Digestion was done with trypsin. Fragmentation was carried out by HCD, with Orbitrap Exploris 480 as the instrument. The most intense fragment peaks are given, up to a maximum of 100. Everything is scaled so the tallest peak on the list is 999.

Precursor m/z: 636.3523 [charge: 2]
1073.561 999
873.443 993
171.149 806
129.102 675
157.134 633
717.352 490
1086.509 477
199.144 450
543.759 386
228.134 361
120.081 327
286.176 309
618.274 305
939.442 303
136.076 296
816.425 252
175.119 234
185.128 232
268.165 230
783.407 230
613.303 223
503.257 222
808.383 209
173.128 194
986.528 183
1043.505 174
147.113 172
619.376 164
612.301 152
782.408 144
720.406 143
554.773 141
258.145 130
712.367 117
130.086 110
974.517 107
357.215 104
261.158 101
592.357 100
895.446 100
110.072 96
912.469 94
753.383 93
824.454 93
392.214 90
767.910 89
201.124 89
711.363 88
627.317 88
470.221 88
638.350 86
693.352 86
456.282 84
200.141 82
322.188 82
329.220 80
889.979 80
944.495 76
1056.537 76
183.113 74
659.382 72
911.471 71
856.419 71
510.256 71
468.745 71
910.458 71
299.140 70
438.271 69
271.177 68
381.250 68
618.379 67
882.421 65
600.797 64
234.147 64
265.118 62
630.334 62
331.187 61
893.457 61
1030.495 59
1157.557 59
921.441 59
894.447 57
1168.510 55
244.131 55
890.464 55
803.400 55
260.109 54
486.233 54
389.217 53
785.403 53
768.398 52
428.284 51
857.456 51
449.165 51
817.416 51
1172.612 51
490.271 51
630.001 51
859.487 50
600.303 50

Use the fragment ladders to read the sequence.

The neutral mass is 1270.690 Da for the 2+ precursor at m/z 636.3523.

Series: y; read from: C-terminus; start: water plus a proton (19.018):
y1 147.113: +128.095 = K
y2 261.158: +114.045 = N
y3 389.217: +128.059 = Q
y4 503.257: +114.040 = N
y6 717.352: +214.095 = possibly D + V
y7 816.425: +99.073 = V
y8 873.443: +57.018 = G
y9 986.528: +113.085 = L/I
y10 1073.561: +87.033 = S
Mass difference, last y ion to MH+: 198.14 = perhaps V + V

The b series goes from the N-terminus, and its starting value is a proton (1.007):
b2 199.144: +198.137 = perhaps V + V
b3 286.176: +87.032 = S
b5 456.282: +170.106 = possibly A + V, or G + L/I

From these steps alone: [198.137 Da]SLGV[214.095 Da]NQNK. Each L may be isoleucine.

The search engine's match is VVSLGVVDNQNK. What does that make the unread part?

198.137 Da is VV, whose residues add up to 198.137.
214.095 Da is VD, whose residues add up to 214.095.
Its calculated mass is 1270.688 Da, and the precursor gives 1270.690.

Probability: 0.99
Fragment matches:
129.102 y1-H2O+
130.086 y1-NH3+
147.113 y1+
171.149 a2+
199.144 b2+
244.131 y2-NH3+
258.145 internal-SLG
261.158 y2+
268.165 b3-H2O+
286.176 b3+
357.215 internal-VSLG
381.250 b4-H2O+
389.217 y3+
428.284 a5+
438.271 b5-H2O+
456.282 b5+
486.233 y4-NH3+
503.257 y4+
717.352 y6+
816.425 y7+
856.419 y8-NH3+
873.443 y8+
986.528 y9+
1056.537 y10-NH3+
1073.561 y10+